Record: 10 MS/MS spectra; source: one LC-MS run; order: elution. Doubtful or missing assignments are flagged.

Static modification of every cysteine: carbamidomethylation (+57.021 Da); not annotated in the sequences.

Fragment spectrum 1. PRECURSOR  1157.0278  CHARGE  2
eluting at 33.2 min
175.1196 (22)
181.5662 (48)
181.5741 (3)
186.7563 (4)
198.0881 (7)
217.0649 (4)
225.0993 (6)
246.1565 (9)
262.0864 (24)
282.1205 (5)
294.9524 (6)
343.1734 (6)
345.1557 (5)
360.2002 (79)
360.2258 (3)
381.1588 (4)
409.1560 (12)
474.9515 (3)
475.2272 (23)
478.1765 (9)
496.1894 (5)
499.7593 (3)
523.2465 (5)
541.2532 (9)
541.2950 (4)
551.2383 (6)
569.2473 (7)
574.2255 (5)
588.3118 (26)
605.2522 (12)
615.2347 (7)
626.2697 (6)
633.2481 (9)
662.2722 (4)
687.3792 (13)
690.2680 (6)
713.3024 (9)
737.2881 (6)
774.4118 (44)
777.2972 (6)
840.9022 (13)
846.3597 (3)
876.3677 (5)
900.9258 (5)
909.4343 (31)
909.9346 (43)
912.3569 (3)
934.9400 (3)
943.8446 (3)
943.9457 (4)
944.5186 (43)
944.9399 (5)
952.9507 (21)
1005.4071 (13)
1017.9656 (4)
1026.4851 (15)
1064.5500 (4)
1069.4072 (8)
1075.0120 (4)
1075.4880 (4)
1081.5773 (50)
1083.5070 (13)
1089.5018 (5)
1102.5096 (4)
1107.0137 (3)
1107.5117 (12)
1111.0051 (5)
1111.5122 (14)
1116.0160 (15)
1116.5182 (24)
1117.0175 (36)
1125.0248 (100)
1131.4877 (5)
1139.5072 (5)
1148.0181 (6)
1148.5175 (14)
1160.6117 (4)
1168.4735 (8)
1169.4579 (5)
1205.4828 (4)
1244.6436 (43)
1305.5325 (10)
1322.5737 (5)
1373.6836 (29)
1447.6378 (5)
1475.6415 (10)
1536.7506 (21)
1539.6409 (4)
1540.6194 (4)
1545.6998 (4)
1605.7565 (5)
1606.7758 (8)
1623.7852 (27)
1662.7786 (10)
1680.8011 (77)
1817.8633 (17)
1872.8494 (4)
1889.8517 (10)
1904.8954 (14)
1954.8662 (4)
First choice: M(+15.99)NFSHGSYEYHK(+42.01)SVIDNAR
Confidence: confident
Mass error: +5.6 ppm; Share of listed intensity explained: 77%; Organism: Saccharomyces cerevisiae
Peaks accounted for: 175.1196 y1; 198.0881 b2-CH4SO; 225.0993 int SH; 246.1565 y2; 262.0864 b2; 282.1205 int SHG; 343.1734 y3-NH3; 345.1557 b3-CH4SO; 360.2002 y3; 381.1588 a3; 409.1560 b3; 475.2272 y4; 478.1765 b4-H2O; 496.1894 b4; 541.2950 y9(2+); 569.2473 b5-CH4SO; 588.3118 y5; 605.2522 a5; 615.2347 b5-H2O; 626.2697 b6-CH4SO; 633.2481 b5; 662.2722 a6; 687.3792 y6; 690.2680 b6; 713.3024 b7-CH4SO; 774.4118 y7; 777.2972 b7; 840.9022 y14(2+); 876.3677 b8-CH4SO; 900.9258 y15-NH3(2+); 909.4343 y15(2+); 909.9346 y15(2+) iso1; 943.9457 y16-H2O(2+); 944.5186 y8; 952.9507 y16(2+); 1005.4071 b9-CH4SO; 1017.9656 y17-NH3(2+); 1026.4851 y17(2+); 1064.5500 y9-NH3; 1069.4072 b9; 1081.5773 y9; 1083.5070 y18(2+); 1125.0248 parent-CH4SO(2+); 1148.0181 parent-H2O(2+); 1148.5175 parent-NH3(2+); 1168.4735 b10-CH4SO; 1244.6436 y10; 1305.5325 b11-CH4SO; 1373.6836 y11; 1475.6415 b12-CH4SO; 1536.7506 y12; 1539.6409 b12; 1605.7565 y13-H2O; 1623.7852 y13; 1662.7786 y14-H2O; 1680.8011 y14; 1817.8633 y15; 1889.8517 b16-CH4SO; 1904.8954 y16

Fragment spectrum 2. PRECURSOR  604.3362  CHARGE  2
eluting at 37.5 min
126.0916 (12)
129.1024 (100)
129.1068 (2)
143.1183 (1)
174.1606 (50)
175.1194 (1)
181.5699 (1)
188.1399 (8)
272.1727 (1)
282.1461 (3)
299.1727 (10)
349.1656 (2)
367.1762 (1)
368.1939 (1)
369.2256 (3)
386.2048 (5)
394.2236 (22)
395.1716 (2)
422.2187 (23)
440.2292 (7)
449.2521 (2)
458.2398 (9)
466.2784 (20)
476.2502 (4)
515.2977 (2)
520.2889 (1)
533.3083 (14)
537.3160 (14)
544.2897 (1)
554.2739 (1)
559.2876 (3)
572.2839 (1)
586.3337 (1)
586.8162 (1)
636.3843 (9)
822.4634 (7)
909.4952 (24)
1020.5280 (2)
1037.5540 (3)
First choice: K(+42.01)QSWVAPPPR
Confidence: fairly confident
Mass error: +5.7 ppm; Share of listed intensity explained: 33%; Organism: Saccharomyces cerevisiae
Peaks accounted for: 126.0916 imm(K(ac)-NH3); 143.1183 a1; 175.1194 y1; 272.1727 y2; 282.1461 b2-NH3; 299.1727 b2; 368.1939 b3-H2O; 369.2256 y3; 386.2048 b3; 449.2521 y4-NH3; 466.2784 y4; 520.2889 y5-NH3; 537.3160 y5; 544.2897 a4; 554.2739 b4-H2O; 572.2839 b4; 636.3843 y6; 822.4634 y7; 909.4952 y8; 1020.5280 y9-NH3; 1037.5540 y9

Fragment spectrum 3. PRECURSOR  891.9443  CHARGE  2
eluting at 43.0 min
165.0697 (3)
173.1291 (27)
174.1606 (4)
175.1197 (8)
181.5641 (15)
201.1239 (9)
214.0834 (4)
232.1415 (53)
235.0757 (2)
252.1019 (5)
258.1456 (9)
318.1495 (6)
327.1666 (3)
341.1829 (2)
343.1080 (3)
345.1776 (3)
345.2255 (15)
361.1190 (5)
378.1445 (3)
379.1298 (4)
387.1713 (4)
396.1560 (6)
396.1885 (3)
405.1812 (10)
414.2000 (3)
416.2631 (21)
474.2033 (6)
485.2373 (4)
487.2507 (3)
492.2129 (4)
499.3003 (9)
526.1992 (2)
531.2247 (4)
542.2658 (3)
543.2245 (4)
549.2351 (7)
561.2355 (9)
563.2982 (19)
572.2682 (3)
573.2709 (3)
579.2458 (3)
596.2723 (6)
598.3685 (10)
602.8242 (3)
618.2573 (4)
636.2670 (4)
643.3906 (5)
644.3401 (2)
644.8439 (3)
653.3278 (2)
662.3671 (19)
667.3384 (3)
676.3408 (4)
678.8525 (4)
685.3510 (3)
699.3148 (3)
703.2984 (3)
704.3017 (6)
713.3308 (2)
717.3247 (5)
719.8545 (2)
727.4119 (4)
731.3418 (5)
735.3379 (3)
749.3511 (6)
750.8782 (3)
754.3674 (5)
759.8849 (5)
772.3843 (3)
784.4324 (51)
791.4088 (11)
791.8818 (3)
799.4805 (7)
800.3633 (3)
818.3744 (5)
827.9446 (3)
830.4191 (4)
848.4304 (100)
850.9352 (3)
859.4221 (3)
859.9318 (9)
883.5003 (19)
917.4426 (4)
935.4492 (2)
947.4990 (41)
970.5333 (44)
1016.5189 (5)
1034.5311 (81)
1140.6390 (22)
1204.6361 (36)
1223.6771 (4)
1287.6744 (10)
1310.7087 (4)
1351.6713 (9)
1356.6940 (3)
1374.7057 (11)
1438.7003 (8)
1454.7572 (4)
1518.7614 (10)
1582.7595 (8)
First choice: SIGSSM(+15.99)K(+42.01)SVGEVM(+15.99)AIGR
Confidence: confident
Mass error: +5.0 ppm; Share of listed intensity explained: 81%; Organism: Saccharomyces cerevisiae
Peaks accounted for: 173.1291 a2; 175.1197 y1; 201.1239 b2; 232.1415 y2; 235.0757 int SM(+15.99); 258.1456 b3; 318.1495 int M(+15.99)K(+42.01); 327.1666 b4-H2O; 345.1776 b4; 345.2255 y3; 379.1298 int GSSM(+15.99); 387.1713 int SM(+15.99)K(+42.01)-H2O; 405.1812 int SM(+15.99)K(+42.01); 414.2000 b5-H2O; 416.2631 y4; 492.2129 int SSM(+15.99)K(+42.01); 499.3003 y5-CH4SO; 561.2355 b6-H2O; 563.2982 y5; 579.2458 b6; 598.3685 y6-CH4SO; 602.8242 y11(2+); 644.3401 y12-CH4SO(2+); 644.8439 y12-CH4SO(2+) iso1; 662.3671 y6; 667.3384 y12-H2O(2+); 676.3408 y12(2+); 685.3510 b7-CH4SO; 719.8545 y13(2+); 727.4119 y7-CH4SO; 731.3418 b7-H2O; 749.3511 b7; 754.3674 y14-H2O(2+); 759.8849 y15-CH4SO(2+); 772.3843 b8-CH4SO; 784.4324 y8-CH4SO; 791.4088 y7; 791.8818 y15(2+); 818.3744 b8-H2O; 830.4191 y8-H2O; 848.4304 y8; 883.5003 y9-CH4SO; 917.4426 b9-H2O; 935.4492 b9; 947.4990 y9; 970.5333 y10-CH4SO; 1016.5189 y10-H2O; 1034.5311 y10; 1140.6390 y11-CH4SO; 1204.6361 y11; 1287.6744 y12-CH4SO; 1351.6713 y12; 1374.7057 y13-CH4SO; 1438.7003 y13; 1518.7614 y15-CH4SO; 1582.7595 y15

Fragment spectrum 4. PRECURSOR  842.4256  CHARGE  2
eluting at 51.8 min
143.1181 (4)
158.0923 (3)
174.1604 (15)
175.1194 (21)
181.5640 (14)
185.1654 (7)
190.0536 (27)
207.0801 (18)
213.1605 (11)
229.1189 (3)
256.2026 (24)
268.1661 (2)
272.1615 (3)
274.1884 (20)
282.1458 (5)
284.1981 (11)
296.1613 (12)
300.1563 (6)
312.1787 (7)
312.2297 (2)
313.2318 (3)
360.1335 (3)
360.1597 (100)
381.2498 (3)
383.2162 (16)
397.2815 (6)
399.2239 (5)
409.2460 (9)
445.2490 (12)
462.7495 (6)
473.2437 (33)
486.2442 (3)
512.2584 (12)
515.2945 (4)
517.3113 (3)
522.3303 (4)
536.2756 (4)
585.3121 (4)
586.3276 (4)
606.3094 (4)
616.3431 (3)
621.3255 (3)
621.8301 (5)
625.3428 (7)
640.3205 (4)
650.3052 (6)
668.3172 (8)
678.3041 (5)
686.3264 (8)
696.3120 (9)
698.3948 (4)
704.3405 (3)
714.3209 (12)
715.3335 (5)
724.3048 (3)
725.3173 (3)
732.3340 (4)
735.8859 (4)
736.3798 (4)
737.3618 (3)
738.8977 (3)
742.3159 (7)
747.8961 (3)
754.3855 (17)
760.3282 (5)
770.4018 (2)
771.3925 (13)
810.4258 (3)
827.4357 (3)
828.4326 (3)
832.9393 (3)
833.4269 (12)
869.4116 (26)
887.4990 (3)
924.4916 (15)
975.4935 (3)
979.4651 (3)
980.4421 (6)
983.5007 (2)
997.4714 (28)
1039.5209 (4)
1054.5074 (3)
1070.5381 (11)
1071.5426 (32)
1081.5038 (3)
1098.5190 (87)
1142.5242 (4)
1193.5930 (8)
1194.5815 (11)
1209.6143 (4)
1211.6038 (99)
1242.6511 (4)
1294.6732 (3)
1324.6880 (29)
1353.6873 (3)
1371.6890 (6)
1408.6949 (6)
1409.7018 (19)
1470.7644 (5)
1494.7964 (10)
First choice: (+42.01)-M(+15.99)K(+42.01)ILTQDEIEAHR
Confidence: confident
Mass error: +4.1 ppm; Share of listed intensity explained: 61%; Organism: Saccharomyces cerevisiae
Peaks accounted for: 143.1181 imm(K(ac)); 158.0923 y1-NH3; 175.1194 y1; 190.0536 b1; 256.2026 int K(+42.01)I-CO; 284.1981 int K(+42.01)I; 296.1613 b2-CH4SO; 312.1787 y2; 360.1597 b2; 383.2162 y3; 397.2815 int K(+42.01)IL; 409.2460 b3-CH4SO; 445.2490 a3; 473.2437 b3; 512.2584 y4; 522.3303 b4-CH4SO; 586.3276 b4; 606.3094 y10(2+); 625.3428 y5; 736.3798 y6-H2O; 737.3618 y6-NH3; 738.8977 y12-H2O(2+); 747.8961 y12(2+); 754.3855 y6; 810.4258 parent-CH4SO(2+); 869.4116 y7; 979.4651 y8-H2O; 980.4421 y8-NH3; 997.4714 y8; 1098.5190 y9; 1193.5930 y10-H2O; 1194.5815 y10-NH3; 1211.6038 y10; 1324.6880 y11; 1494.7964 y12

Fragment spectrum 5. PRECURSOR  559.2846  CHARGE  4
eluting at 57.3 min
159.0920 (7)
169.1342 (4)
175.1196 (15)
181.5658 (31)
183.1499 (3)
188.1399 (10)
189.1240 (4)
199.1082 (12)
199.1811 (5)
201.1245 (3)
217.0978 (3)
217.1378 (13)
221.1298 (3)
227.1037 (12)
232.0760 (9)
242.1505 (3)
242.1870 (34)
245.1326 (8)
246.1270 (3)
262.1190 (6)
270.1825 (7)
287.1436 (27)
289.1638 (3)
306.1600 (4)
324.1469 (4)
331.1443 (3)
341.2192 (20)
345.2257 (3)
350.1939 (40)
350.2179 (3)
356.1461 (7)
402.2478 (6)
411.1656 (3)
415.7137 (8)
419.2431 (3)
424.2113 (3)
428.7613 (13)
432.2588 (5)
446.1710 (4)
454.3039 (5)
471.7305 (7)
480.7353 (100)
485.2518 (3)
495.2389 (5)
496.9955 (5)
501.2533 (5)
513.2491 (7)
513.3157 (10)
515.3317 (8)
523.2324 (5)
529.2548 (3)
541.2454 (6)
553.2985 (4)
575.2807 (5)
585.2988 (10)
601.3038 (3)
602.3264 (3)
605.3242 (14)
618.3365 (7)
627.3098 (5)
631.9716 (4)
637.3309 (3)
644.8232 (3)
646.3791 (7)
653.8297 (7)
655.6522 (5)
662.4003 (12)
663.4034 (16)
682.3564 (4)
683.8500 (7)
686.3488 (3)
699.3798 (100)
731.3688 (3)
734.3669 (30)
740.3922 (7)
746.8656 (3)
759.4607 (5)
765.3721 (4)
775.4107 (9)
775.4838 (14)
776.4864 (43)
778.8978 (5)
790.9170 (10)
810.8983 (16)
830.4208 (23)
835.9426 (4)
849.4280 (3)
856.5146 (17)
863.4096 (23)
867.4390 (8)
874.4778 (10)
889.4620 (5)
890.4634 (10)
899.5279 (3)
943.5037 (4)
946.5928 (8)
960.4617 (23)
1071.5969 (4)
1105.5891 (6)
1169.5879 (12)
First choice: K(+42.01)VACIGAWHPAHVM(+15.99)WSVAR
Confidence: confident
Mass error: +2.5 ppm; Share of listed intensity explained: 18%; Organism: Saccharomyces cerevisiae
Peaks accounted for: 159.0920 imm(W); 175.1196 y1; 242.1870 a2; 270.1825 b2; 341.2192 b3; 345.2257 y3; 424.2113 y7-NH3(2+); 432.2588 y4; 501.2533 b4; 553.2985 y10-CH4SO(2+); 585.2988 y10(2+); 618.3365 y5; 631.9716 y16(3+); 644.8232 y11-H2O(2+); 653.8297 y11(2+); 655.6522 y17(3+); 746.8656 y12(2+); 765.3721 y6; 778.8978 y14-CH4SO(2+); 810.8983 y14(2+); 867.4390 y15(2+); 1105.5891 y10-CH4SO; 1169.5879 y10

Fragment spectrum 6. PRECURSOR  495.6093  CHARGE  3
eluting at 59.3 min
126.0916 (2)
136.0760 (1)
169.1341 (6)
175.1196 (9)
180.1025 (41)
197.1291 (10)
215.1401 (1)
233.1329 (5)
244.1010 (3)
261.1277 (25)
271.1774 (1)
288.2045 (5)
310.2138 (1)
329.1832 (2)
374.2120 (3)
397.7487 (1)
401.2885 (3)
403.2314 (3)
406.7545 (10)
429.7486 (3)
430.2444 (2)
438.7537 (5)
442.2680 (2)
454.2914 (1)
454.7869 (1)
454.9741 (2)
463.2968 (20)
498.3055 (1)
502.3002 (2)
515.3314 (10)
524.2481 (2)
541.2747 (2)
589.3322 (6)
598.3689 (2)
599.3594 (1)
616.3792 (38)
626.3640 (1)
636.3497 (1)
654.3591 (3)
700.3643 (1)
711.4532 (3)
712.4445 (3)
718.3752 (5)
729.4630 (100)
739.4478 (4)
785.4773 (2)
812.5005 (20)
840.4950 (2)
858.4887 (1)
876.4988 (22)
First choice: QGAK(+42.01)GGLLESVVER
Confidence: tentative
Other candidates: (+42.01)-QGAKGGLLESVVER (doubtful)
Organism: Saccharomyces cerevisiae
Peaks accounted for, assuming the first: 126.0916 imm(K(ac)-NH3); 175.1196 y1; 403.2314 y3; 502.3002 y4; 524.2481 b6-NH3; 541.2747 b6; 589.3322 y5; 626.3640 a7; 636.3497 b7-H2O; 654.3591 b7; 700.3643 y6-H2O; 718.3752 y6

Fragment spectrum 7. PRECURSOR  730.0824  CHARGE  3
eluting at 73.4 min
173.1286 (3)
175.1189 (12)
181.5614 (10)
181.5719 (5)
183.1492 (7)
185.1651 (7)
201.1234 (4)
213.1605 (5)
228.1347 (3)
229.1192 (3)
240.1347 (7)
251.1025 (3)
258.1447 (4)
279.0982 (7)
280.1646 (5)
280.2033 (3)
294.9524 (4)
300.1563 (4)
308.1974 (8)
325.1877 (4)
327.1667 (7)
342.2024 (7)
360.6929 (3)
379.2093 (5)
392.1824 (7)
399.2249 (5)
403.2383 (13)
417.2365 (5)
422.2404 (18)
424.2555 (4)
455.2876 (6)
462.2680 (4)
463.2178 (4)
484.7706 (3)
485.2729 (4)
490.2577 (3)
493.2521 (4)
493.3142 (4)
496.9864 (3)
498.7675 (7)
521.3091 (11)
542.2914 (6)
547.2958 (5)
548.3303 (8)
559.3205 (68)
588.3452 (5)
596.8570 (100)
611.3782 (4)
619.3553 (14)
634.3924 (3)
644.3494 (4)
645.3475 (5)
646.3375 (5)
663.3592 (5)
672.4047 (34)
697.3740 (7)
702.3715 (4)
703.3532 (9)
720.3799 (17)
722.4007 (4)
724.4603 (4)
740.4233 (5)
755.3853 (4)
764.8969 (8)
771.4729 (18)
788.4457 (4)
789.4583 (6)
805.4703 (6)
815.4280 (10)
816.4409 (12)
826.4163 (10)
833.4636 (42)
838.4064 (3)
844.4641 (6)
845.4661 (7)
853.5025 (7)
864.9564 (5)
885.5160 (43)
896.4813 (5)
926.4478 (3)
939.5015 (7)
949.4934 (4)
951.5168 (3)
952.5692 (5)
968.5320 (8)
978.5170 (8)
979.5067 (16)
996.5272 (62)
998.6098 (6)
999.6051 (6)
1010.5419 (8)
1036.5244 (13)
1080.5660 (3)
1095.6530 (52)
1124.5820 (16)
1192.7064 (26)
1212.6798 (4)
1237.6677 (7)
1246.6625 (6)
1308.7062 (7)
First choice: QLHNK(+42.01)GIYPPINVLPSLSR
Confidence: confident
Mass error: +4.1 ppm; Share of listed intensity explained: 68%; Organism: Saccharomyces cerevisiae
Peaks accounted for: 173.1286 int SL-CO; 175.1189 y1; 185.1651 int VL-CO; 201.1234 int SL; 213.1605 int VL; 228.1347 int K(+42.01)G; 280.1646 y5(2+); 308.1974 int PPI; 325.1877 int PIN; 360.6929 b6(2+); 379.2093 b3; 417.2365 b7(2+); 422.2404 int PPIN; 424.2555 int PINV; 462.2680 y4; 490.2577 b8-NH3(2+); 493.2521 b4; 498.7675 b8(2+); 521.3091 int PPINV; 542.2914 y5-NH3; 547.2958 b9(2+); 548.3303 y10(2+); 559.3205 y5; 588.3452 y11-NH3(2+); 596.8570 y11(2+); 634.3924 int PPINVL; 645.3475 b5-H2O; 646.3375 b5-NH3; 663.3592 b5; 672.4047 y6; 702.3715 b6-H2O; 703.3532 b6-NH3; 720.3799 b6; 771.4729 y7; 805.4703 a7; 816.4409 b7-NH3; 833.4636 b7; 885.5160 y8; 968.5320 a8; 978.5170 b8-H2O; 979.5067 b8-NH3; 996.5272 b8; 998.6098 y9; 999.6051 y9 iso1; 1095.6530 y10; 1192.7064 y11
Probable second peptide in the scan: YDIAVTGYALNALEGHSQLR [z=3] - 279.0982 b2; 392.1824 b3; 463.2178 b4; 697.3740 y6; 826.4163 y7; 939.5015 y8; 1010.5419 y9; 1124.5820 y10; 1237.6677 y11; 1308.7062 y12

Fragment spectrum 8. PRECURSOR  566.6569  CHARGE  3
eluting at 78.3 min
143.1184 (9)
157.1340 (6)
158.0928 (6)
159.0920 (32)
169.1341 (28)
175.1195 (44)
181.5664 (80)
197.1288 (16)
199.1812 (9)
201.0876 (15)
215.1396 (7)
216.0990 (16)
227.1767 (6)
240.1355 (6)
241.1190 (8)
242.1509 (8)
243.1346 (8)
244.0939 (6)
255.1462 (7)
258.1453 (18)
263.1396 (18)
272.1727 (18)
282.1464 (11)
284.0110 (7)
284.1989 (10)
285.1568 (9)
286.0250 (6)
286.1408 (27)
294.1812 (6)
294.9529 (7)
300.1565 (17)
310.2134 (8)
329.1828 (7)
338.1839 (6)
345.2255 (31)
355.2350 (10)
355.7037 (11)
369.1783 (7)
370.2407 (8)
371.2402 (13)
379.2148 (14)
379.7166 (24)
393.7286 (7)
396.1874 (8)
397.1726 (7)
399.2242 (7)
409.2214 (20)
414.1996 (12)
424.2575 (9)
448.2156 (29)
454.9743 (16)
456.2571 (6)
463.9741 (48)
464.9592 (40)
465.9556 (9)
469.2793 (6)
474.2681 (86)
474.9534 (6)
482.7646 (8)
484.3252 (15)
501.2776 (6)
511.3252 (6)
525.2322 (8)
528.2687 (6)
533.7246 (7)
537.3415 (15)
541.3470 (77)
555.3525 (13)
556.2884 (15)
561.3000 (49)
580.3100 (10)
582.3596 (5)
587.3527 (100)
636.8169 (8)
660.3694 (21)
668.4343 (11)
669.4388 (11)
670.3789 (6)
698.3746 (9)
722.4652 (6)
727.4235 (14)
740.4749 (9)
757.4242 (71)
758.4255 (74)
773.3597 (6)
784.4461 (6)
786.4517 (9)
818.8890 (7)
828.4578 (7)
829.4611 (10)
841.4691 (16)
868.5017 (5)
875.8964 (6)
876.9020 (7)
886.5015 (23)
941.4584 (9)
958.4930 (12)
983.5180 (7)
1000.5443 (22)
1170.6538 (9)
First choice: ILNK(+42.01)AFGAGGWGLVPR
Confidence: confident
Mass error: +4.4 ppm; Share of listed intensity explained: 19%; Organism: Saccharomyces cerevisiae
Peaks accounted for: 143.1184 imm(K(ac)); 158.0928 y1-NH3; 159.0920 imm(W); 175.1195 y1; 199.1812 a2; 227.1767 b2; 255.1462 y2-NH3; 272.1727 y2; 355.7037 y6-NH3(2+); 371.2402 y3; 393.7286 b7(2+); 484.3252 y4; 511.3252 b4; 541.3470 y5; 582.3596 b5; 727.4235 y6; 784.4461 y7; 786.4517 b7; 841.4691 y8

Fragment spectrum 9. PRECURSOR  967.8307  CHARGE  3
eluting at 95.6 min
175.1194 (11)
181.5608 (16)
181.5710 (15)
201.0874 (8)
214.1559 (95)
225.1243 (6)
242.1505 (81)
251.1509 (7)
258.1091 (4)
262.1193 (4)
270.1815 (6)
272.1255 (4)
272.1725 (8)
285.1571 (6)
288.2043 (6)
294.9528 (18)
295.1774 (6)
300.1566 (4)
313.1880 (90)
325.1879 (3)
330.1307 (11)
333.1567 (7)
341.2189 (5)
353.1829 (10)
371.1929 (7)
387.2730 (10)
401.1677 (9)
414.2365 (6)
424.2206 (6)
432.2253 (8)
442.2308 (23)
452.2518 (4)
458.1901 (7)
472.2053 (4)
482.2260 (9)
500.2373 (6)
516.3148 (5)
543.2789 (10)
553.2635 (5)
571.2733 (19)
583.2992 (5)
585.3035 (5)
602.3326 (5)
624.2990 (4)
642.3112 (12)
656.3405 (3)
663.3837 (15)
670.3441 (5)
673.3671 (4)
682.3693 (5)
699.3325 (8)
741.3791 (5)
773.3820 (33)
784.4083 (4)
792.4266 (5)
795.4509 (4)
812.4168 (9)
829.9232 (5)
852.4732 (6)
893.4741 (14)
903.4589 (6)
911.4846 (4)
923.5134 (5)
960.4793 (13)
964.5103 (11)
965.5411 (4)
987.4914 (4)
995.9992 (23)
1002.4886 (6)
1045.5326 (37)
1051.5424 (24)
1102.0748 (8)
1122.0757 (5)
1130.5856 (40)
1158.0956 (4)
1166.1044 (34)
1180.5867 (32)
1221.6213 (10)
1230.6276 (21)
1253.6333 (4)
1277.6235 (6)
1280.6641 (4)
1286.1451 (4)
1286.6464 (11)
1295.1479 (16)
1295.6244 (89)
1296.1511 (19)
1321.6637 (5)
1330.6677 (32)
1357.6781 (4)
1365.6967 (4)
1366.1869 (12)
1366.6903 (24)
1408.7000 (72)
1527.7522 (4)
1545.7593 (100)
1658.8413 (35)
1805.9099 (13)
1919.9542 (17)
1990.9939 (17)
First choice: K(+42.01)AAEEAGIVANFIHLDESATEFEVLR
Confidence: confident
Mass error: +5.1 ppm; Share of listed intensity explained: 86%; Organism: Saccharomyces cerevisiae
Peaks accounted for: 175.1194 y1; 201.0874 int AE; 214.1559 a2; 225.1243 b2-NH3; 242.1505 b2; 251.1509 int IH; 258.1091 int EAG; 262.1193 int NF; 270.1815 int GIV; 272.1255 int AAE; 285.1571 int VAN; 288.2043 y2; 295.1774 b3-H2O; 313.1880 b3; 330.1307 int AEE; 333.1567 int ANF; 341.2189 int AGIV; 371.1929 int EAGI; 387.2730 y3; 401.1677 int AAEE; 414.2365 a4; 424.2206 b4-H2O; 432.2253 int VANF; 442.2308 b4; 516.3148 y4; 543.2789 a5; 553.2635 b5-H2O; 571.2733 b5; 624.2990 b6-H2O; 642.3112 b6; 663.3837 y5; 670.3441 b13-NH3(2+); 699.3325 b7; 773.3820 y13(2+); 792.4266 y6; 812.4168 b8; 829.9232 y14(2+); 893.4741 y7; 903.4589 y15(2+); 911.4846 b9; 960.4793 y16(2+); 964.5103 y8; 987.4914 y17-NH3(2+); 995.9992 y17(2+); 1045.5326 y18(2+); 1051.5424 y9; 1102.0748 y19(2+); 1122.0757 y20-NH3(2+); 1130.5856 y20(2+); 1166.1044 y21(2+); 1180.5867 y10; 1221.6213 y22-H2O(2+); 1230.6276 y22(2+); 1286.1451 y23-H2O(2+); 1286.6464 y23-NH3(2+); 1295.1479 y23(2+); 1295.6244 y11; 1321.6637 y24-H2O(2+); 1330.6677 y24(2+); 1357.6781 y25-NH3(2+); 1366.1869 y25(2+); 1366.6903 y25(2+) iso1; 1408.7000 y12; 1527.7522 y13-H2O; 1545.7593 y13; 1658.8413 y14; 1805.9099 y15; 1919.9542 y16; 1990.9939 y17

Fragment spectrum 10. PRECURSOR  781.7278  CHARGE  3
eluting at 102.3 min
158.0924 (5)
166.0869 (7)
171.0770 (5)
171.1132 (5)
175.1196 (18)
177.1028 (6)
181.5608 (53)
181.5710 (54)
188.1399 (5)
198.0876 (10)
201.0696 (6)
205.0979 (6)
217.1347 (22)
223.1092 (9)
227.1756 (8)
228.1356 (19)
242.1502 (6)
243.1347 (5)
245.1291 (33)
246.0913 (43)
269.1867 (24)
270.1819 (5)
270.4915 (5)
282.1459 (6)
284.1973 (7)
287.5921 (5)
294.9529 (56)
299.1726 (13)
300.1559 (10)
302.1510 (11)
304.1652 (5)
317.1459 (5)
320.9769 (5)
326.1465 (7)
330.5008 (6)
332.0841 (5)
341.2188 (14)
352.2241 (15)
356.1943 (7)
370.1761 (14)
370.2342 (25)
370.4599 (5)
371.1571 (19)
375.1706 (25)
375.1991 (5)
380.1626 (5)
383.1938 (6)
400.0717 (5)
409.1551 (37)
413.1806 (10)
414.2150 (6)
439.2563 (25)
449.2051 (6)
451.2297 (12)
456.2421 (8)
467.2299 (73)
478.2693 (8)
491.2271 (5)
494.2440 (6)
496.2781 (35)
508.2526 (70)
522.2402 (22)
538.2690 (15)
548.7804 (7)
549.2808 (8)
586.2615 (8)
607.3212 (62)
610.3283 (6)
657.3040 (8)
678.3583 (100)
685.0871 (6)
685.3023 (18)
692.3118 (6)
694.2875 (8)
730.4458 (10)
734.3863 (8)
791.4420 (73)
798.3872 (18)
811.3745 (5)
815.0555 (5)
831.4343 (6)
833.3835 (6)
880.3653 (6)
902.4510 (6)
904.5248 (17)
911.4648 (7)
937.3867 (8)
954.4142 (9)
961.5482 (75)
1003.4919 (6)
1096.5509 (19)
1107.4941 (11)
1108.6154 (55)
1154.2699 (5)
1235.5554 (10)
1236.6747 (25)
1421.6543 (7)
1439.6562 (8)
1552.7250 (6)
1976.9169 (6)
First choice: MNYLGDWGK(+42.01)QFGLLAVGFER
Confidence: confident
Mass error: +4.2 ppm; Share of listed intensity explained: 49%; Organism: Saccharomyces cerevisiae
Peaks accounted for: 158.0924 y1-NH3; 171.1132 int LG; 175.1196 y1; 177.1028 int FG-CO; 205.0979 int FG; 227.1756 int LL; 228.1356 int GK(+42.01); 246.0913 b2; 284.1973 int GLL; 299.1726 int K(+42.01)Q; 304.1652 y2; 341.2188 int LAVG; 356.1943 int GK(+42.01)Q; 409.1551 b3; 414.2150 int WGK(+42.01); 449.2051 int YLGD; 451.2297 y3; 491.2271 y4-NH3; 494.2440 a4; 508.2526 y4; 522.2402 b4; 607.3212 y5; 610.3283 y11-NH3(2+); 678.3583 y6; 694.2875 b6; 791.4420 y7; 880.3653 b7; 904.5248 y8; 911.4648 y16(2+); 937.3867 b8; 961.5482 y9; 1107.4941 b9; 1108.6154 y10; 1235.5554 b10; 1236.6747 y11; 1439.6562 b12; 1552.7250 b13

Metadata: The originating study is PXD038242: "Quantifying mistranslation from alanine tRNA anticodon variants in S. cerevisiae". This one is from Saccharomyces cerevisiae. Experimental condition: material: cells; medium: medium lacking leucine and uracil. The peptides result from digestion with trypsin. Instrument = Orbitrap Eclipse; fragmentation = HCD.